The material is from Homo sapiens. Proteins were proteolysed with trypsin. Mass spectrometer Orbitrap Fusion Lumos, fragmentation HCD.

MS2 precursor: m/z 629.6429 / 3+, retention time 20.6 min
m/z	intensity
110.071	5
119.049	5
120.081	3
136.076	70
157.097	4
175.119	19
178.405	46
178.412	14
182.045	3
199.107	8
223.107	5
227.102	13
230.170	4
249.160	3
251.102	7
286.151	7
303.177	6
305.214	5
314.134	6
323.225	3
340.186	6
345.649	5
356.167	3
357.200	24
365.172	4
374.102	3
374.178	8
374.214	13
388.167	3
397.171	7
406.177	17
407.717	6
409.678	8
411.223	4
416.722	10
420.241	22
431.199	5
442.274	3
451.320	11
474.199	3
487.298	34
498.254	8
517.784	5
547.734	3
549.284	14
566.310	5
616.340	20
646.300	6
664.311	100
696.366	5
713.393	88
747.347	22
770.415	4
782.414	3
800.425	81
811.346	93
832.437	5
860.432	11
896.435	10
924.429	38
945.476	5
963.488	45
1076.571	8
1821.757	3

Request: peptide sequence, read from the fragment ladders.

The precursor, m/z 629.6429 with charge state 3+, has neutral mass 1885.907 Da.

y-ion series, C-terminus onward, starting at 19.018 (water plus a proton):
y1 175.119: +156.101 = R
y2 303.177: +128.058 = Q
y3 374.214: +71.037 = A
y4 487.298: +113.084 = L/I
y5 616.340: +129.042 = E
y6 713.393: +97.053 = P
y7 800.425: +87.032 = S
y8 963.488: +163.063 = Y
y9 1076.571: +113.083 = L/I
From the last y ion to the whole peptide (MH+): 810.34 = a stretch that the mass alone does not identify

b ions: N-terminus first, starting mass one proton (1.007):
b1 420.241: +419.234 = D with the terminal +304.21
b2 549.284: +129.043 = E
b3 664.311: +115.027 = D
b4 811.346: +147.035 = M(+15.99)
b5 924.429: +113.083 = L/I

The peptide that matches is [+304.2071]-DEDM[+15.9949]LYSPELAQR, with a calculated mass of 1885.905 Da. The ladders do not distinguish L from I.

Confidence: 99%
Assignments:
| m/z | ion |
|---|---|
| 175.12 | y1 |
| 303.18 | y2 |
| 374.21 | y3 |
| 487.30 | y4 |
| 616.34 | y5 |
| 713.39 | y6 |
| 357.20 | y6++ |
| 800.43 | y7 |
| 963.49 | y8 |
| 1076.57 | y9 |
| 420.24 | b1 |
| 549.28 | b2 |
| 664.31 | b3 |
| 811.35 | b4 |
| 924.43 | b5 |
| 286.15 | y2-NH3 |
| 696.37 | y6-NH3 |
| 782.41 | y7-H2O |
| 945.48 | y8-H2O |
| 646.30 | b3-H2O |
| 747.35 | b4-CH4SO |
| 860.43 | b5-CH4SO |
| 896.44 | a5 |
| 199.11 | internal-PE-CO |
| 223.11 | internal-YS-CO |
| 227.10 | internal-PE |
| 251.10 | internal-YS |
| 314.13 | internal-SPE |
| 340.19 | internal-PEL |
| 411.22 | internal-PELA |
| 136.08 | imm(Y) |
| 305.21 | whole tag |